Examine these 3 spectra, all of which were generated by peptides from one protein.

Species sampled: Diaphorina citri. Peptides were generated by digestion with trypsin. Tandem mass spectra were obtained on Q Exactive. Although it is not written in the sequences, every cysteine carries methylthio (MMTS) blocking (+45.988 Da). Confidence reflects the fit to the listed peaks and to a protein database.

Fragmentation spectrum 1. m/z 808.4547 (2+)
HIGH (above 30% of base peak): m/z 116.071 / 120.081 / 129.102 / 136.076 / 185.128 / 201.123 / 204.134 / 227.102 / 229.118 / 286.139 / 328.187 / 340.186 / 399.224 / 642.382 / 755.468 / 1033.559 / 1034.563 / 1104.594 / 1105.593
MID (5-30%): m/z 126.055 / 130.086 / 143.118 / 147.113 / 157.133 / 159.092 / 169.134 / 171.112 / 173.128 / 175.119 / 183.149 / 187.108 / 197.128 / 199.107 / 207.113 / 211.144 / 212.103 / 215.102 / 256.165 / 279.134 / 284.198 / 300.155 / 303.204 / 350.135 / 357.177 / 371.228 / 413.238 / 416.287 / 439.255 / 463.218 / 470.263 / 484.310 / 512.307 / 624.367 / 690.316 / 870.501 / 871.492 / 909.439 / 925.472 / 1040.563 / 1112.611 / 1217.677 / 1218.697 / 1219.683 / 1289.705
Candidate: LDVAIAYDLPELVGK
Assignment confidence: 0.99
Peak assignments:
129.102 → y(1)-H2O+
130.086 → y(1)-NH3+
136.076 → imm. Y
143.118 → internal VA-CO
147.113 → y(1)+
157.133 → internal AI-CO
171.112 → internal VA
183.149 → internal LP-CO
185.128 → internal AI
187.108 → y(2)-NH3+
199.107 → internal PE-CO
201.123 → a(2)+
204.134 → y(2)+
211.144 → internal LP
215.102 → internal DV
227.102 → internal PE
229.118 → b(2)+
256.165 → internal AIA
284.198 → internal VAI
286.139 → internal DVA
303.204 → y(3)+
328.187 → b(3)+
340.186 → internal LPE
350.135 → internal AYD
371.228 → a(4)+
399.224 → b(4)+
416.287 → y(4)+
439.255 → internal PELV
463.218 → internal IAYD
484.310 → a(5)+
512.307 → b(5)+
624.367 → y(6)-H2O+
642.382 → y(6)+
755.468 → y(7)+
870.501 → y(8)+
1033.559 → y(9)+
1034.563 → y(9)+ M+1
1104.594 → y(10)+
1105.593 → y(10)+ M+1
1217.677 → y(11)+

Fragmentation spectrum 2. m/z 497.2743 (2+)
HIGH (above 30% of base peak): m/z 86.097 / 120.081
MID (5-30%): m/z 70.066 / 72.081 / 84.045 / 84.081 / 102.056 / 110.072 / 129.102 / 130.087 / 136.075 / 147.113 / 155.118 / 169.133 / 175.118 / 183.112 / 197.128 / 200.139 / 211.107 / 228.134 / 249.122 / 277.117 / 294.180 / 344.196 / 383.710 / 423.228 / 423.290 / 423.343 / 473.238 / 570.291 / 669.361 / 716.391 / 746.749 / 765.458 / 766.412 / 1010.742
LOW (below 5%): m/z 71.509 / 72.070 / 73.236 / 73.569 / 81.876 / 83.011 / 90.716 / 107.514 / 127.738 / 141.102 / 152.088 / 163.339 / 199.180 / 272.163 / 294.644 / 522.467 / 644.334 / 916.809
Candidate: LNPVFEFK
Assignment confidence: 0.99
Peak assignments:
70.066 → imm. P
72.081 → imm. V
84.045 → imm. E-H2O
84.081 → imm. K-NH3
86.097 → imm. L/I
102.056 → imm. E
120.081 → imm. F
129.102 → y(1)-H2O+
130.087 → y(1)-NH3+
147.113 → y(1)+
169.133 → internal PV-CO
197.128 → internal PV
200.139 → a(2)+
211.107 → b(2)-NH3+
228.134 → b(2)+
249.122 → internal FE-CO
277.117 → internal FE
294.180 → y(2)+
344.196 → internal PVF
383.710 → y(6)++
423.228 → y(3)+
473.238 → internal PVFE
570.291 → y(4)+
669.361 → y(5)+
766.412 → y(6)+

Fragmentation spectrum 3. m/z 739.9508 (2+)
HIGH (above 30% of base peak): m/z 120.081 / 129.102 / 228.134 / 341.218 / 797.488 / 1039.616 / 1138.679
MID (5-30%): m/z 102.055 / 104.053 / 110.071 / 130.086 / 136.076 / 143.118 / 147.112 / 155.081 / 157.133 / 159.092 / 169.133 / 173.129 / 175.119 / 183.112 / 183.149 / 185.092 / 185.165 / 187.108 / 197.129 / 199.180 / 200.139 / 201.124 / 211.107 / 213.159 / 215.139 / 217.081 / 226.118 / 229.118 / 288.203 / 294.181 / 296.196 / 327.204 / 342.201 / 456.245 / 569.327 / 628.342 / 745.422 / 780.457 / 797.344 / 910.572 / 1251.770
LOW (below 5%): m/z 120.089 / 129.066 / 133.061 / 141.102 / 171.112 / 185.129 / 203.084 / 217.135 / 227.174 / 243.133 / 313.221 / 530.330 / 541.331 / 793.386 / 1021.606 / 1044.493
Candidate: INIVEIPGILEIR
Assignment confidence: 0.99
Peak assignments:
102.055 → imm. E
143.118 → internal GI-CO
155.081 → internal PG
171.112 → internal GI
175.119 → y(1)+
185.165 → internal IV-CO
199.180 → internal IL-CO
200.139 → a(2)+
201.124 → internal VE-CO
211.107 → b(2)-NH3+
213.159 → internal IV
215.139 → internal EI-CO
227.174 → internal IL
228.134 → b(2)+
229.118 → internal VE
243.133 → internal EI
288.203 → y(2)+
313.221 → a(3)+
327.204 → internal NIV
341.218 → b(3)+
342.201 → internal IVE
456.245 → internal NIVE
530.330 → y(4)+
541.331 → a(5)+
569.327 → b(5)+
780.457 → y(7)-NH3+
797.488 → y(7)+
910.572 → y(8)+
1021.606 → y(9)-H2O+
1039.616 → y(9)+
1138.679 → y(10)+
1251.770 → y(11)+

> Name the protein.
Sarcalumenin (LOC103507509, A0A1S3CY59).

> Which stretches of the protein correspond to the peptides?
INIVEIPGILEIR (496-508), LNPVFEFK (717-724), LDVAIAYDLPELVGK (741-755).

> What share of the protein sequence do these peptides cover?
Of the 778 residues in the protein, the peptides cover 36, or 5%.